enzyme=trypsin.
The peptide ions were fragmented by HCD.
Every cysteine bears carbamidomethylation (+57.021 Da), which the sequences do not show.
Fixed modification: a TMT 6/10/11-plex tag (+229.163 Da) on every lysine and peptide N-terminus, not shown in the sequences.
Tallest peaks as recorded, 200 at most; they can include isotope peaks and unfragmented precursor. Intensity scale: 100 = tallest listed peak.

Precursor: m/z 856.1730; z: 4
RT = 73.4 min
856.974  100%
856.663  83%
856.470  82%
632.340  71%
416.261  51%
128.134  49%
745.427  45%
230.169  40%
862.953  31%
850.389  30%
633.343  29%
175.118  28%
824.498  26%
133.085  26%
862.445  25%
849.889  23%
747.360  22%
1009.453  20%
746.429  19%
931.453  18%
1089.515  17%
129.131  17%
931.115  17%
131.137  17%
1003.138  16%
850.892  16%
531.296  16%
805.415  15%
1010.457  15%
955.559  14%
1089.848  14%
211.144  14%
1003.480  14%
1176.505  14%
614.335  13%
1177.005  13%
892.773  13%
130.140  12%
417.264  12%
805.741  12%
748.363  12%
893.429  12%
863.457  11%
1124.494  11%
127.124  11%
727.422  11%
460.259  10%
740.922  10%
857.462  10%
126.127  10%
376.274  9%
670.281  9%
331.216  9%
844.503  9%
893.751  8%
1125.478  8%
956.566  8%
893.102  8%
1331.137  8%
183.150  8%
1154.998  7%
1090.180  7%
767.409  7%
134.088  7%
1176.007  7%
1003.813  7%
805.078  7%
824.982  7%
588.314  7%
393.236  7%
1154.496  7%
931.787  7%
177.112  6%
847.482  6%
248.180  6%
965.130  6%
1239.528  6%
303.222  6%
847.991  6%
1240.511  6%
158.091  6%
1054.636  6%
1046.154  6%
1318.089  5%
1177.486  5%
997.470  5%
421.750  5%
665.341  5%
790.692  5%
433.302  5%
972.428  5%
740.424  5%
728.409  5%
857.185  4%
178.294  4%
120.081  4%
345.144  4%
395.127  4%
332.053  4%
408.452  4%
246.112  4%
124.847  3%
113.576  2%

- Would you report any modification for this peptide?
  Nope.

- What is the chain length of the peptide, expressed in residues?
  Residue count: 28.

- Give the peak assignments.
  - 175.118: y1 +R
- 416.261: y3 +QL
- 747.360: y6 +DTD
- 1009.453: y8 +FD
- 1124.494: y9 +D
- 1239.528: y10 +D
- 849.889: y14^2
- 331.216: b1 +T
- 460.259: b2 +E
- 531.296: b3 +A
- 632.340: b4 +T
- 745.427: b5 +I
- 955.559: b7 +PL
- 1054.636: b8 +V
- 740.424: b12^2
- 862.445: b14^2 +ED
- 805.078: b20^3
- 158.091: y1-NH3
- 1176.007: y20-NH3^2
- 614.335: b4-H2O
- 727.422: b5-H2O
- 303.222: a1
- 183.150: internal IP-CO
- 211.144: internal IP
- 670.281: internal PGRDED
- 120.081: F immonium
- 230.169: cleaved tag
- 126.127: reporter
- 127.124: reporter
- 128.134: reporter
- 129.131: reporter
- 130.140: reporter
- 131.137: reporter
- 417.264: y3 iso1
- 633.343: b4 iso1
- 746.429: b5 iso1
- 748.363: y6 iso1
- 805.415: b20^3 iso1
- 850.389: y14^2 iso1
- 850.892: y14^2 iso2
- 862.953: b14^2 iso1
- 863.457: b14^2 iso2
- 956.566: b7 iso1
- 1010.457: y8 iso1
- 1176.505: y20-NH3^2 iso1
- 1177.005: y20-NH3^2 iso2

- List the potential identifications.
  TEATIPLVPGRDEDFVGRDDFDDTDQLR
Confidence in the match: fairly confident, 95%
Competing matches: TEATIPLVPGRDEDFVGRDDFDTDDQLR (doubtful, 5%)
Two adjacent residues could be the other way round.

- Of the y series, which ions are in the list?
  y1, y3, y6, y8, y9, y10 and y14.